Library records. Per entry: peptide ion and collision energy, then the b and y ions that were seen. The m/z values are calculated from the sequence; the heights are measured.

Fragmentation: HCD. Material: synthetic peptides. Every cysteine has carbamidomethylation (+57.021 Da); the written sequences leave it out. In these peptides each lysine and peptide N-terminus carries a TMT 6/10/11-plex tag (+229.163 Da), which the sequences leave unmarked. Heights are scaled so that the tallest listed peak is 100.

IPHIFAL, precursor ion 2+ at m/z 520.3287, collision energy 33
	132.102;4 [y1]
	203.139;11 [y2]
	343.254;32 [b1]
	345.729;100 [b4^2+]
	350.207;7 [y3]
	419.263;51 [b5^2+]
	440.307;12 [b2]
	454.781;26 [b6^2+]
	577.366;98 [b3]
	690.450;12 [b4]

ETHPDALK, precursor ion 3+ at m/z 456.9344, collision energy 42
	299.163;11 [b3^2+]
	359.213;68 [b1]
	376.276;100 [y1]
	405.203;31 [b5^2+]
	460.260;88 [b2]
	489.360;49 [y2]
	560.397;62 [y3]
	597.319;40 [b3]
	675.424;58 [y4]
	772.477;10 [y5]

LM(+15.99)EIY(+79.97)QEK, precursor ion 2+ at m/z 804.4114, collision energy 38
	343.254;55 [b1]
	376.276;48 [y1]
	490.290;7 [b2]
	505.318;18 [y2]
	619.332;9 [b3]
	633.377;13 [y3]
	732.416;100 [b4]
	876.407;13 [y4]
	975.446;2 [b5]
	989.491;8 [y5]
	1118.533;2 [y6]
	1232.547;2 [b7]
	1265.569;1 [y7]

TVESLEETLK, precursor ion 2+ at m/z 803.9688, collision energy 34
	331.218;80 [b1]
	376.276;100 [y1]
	430.286;60 [b2]
	489.360;40 [y2]
	559.329;80 [b3]
	590.407;60 [y3]
	646.361;40 [b4]
	719.450;40 [y4]
	759.445;40 [b5]
	848.493;40 [y5]
	888.488;40 [b6]
	1017.530;40 [b7]
	1048.609;40 [y7]
	1118.578;20 [b8]
	1177.651;40 [y8]
	1276.720;40 [y9]

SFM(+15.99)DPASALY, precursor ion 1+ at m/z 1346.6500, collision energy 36
	317.202;94 [b1]
	464.271;100 [b2]
	611.306;19 [b3]
	621.324;6 [y6]
	726.333;75 [b4]
	894.423;12 [b6]
	981.455;12 [b7]
	1052.492;6 [b8]

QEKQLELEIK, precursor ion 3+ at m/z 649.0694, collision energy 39
	358.229;29 [b1]
	376.276;73 [y1]
	422.768;23 [b3^2+]
	486.798;68 [b4^2+]
	489.360;58 [y2]
	543.340;48 [b5^2+]
	607.861;100 [b6^2+]
	618.402;41 [y3]
	664.403;38 [b7^2+]
	728.924;72 [b8^2+]
	731.486;38 [y4]
	785.466;12 [b9^2+]
	794.490;22 [y9^2+]
	844.529;4 [b3]
	860.529;22 [y5]
	972.588;4 [b4]
	973.613;13 [y6]
	1085.672;3 [b5]
	1101.672;4 [y7]
	1214.714;4 [b6]
	1327.799;2 [b7]
	1456.841;3 [b8]